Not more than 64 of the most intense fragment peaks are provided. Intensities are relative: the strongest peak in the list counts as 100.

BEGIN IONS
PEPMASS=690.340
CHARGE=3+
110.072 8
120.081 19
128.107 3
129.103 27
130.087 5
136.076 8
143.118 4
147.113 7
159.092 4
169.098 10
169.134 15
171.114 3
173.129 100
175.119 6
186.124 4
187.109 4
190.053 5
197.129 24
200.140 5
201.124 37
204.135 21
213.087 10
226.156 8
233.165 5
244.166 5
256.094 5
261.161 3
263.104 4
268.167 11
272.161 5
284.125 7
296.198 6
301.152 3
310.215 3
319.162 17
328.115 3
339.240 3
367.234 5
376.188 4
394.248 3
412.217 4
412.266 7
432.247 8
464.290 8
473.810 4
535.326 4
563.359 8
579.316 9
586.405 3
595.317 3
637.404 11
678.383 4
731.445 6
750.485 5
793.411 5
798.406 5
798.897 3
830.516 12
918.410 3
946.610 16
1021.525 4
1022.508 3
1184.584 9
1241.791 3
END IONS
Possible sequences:
- SLASDPDAKYDIDVFIDGK | firm, 99%
Elemental formula: C92H141N21O33 | Calculated monoisotopic mass: 2068.0001 Da | Share of listed intensity explained: 60% | Bond coverage: 12 of 18 | Protein's organism: Neurospora crassa | Residues whose order the peaks leave open: S1-L2, S4-D5, P6-K9, D11-I12
Fragment annotation: 120.081 -> immonium F, 129.103 -> y(1)-H2O, 130.087 -> y(1)-NH3, 136.076 -> immonium Y, 147.113 -> y(1), 173.129 -> a(2), 186.124 -> y(2)-H2O, 187.109 -> y(2)-NH3, 200.140 -> int AK, 201.124 -> b(2), 204.135 -> y(2), 213.087 -> int DP, 233.165 -> int FI-CO, 244.166 -> a(3), 261.161 -> int FI, 272.161 -> b(3), 284.125 -> int PDA, 301.152 -> y(3)-H2O, 319.162 -> y(3), 328.115 -> int DPD, 376.188 -> int FID, 412.217 -> int PDAK, 432.247 -> y(4), 579.316 -> y(5), 678.383 -> y(6), 793.411 -> y(7), 798.406 -> y(14)++, 1021.525 -> y(9), 1184.584 -> y(10)

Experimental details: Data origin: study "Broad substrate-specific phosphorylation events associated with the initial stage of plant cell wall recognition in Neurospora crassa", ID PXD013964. The sample was prepared from Neurospora crassa. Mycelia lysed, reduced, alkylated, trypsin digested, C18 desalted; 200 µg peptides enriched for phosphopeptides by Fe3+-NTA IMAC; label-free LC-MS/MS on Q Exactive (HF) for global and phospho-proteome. Recorded for this sample: strain: FGSC 2489; genotype: wild type; medium: Vogel's salts, pre-grown on 2% sucrose; treatment: D-xylose; dose: 2 mM; time: 2 minute. Protease used: trypsin.